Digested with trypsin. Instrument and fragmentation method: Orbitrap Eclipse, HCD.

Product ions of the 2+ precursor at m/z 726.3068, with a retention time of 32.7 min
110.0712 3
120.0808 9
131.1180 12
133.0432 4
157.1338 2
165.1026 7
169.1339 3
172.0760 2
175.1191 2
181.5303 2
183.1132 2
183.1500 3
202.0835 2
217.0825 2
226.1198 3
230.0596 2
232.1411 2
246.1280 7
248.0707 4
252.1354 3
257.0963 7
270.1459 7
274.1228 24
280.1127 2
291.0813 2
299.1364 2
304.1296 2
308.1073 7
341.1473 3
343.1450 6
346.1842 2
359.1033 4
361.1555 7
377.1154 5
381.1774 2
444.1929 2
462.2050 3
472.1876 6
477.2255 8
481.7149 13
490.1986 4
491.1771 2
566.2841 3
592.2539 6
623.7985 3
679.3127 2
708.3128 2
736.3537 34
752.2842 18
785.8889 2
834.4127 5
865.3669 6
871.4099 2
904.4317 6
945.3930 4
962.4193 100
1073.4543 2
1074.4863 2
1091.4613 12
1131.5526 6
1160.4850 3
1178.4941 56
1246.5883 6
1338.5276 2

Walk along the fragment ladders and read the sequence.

The precursor m/z of 726.3068 at charge 2+ translates to a neutral mass of 1450.599 Da.

y ions in order from the C-terminus, measured from water plus a proton (19.018):
y1 175.1191: +156.1013 = R
y2 232.1411: +57.0220 = G
y3 346.1842: +114.0431 = N
y4 477.2255: +131.0413 = M
y5 592.2539: +115.0284 = D
y6 752.2842: +160.0303 = C(+57.02)
y7 865.3669: +113.0827 = L/I
y8 962.4193: +97.0524 = P
y9 1091.4613: +129.0420 = E
y10 1178.4941: +87.0328 = S
y11 1338.5276: +160.0335 = C(+57.02)
Gap from the last y ion to MH+: 113.08 = L/I

For the b series, read from the N-terminus and start from a proton (1.007):
b2 274.1228: +273.1155 = a gap, perhaps C(+57.02) + L/I, or S + W
b3 361.1555: +87.0327 = S
b4 490.1986: +129.0431 = E

Calculated mass 1450.600 Da; matched peptide LC[Carbamidomethyl]SEPIC[Carbamidomethyl]DMNGR. Caveat: nothing in these steps tells L from I.

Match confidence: 0.99
Interpreted peaks: 175.1191 y1, 232.1411 y2, 346.1842 y3, 477.2255 y4, 592.2539 y5, 752.2842 y6, 865.3669 y7, 962.4193 y8, 481.7149 y8(2+), 1091.4613 y9, 1178.4941 y10, 1338.5276 y11, 274.1228 b2, 361.1555 b3, 490.1986 b4, 945.3930 y8-NH3, 1073.4543 y9-H2O, 1160.4850 y10-H2O, 343.1450 b3-H2O, 472.1876 b4-H2O, 246.1280 a2, 462.2050 a4, 217.0825 int(SE), 230.0596 int(C[Carbamidomethyl]S-H2O), 248.0707 int(C[Carbamidomethyl]S), 359.1033 int(C[Carbamidomethyl]SE-H2O), 377.1154 int(C[Carbamidomethyl]SE), 133.0432 imm. C(cam)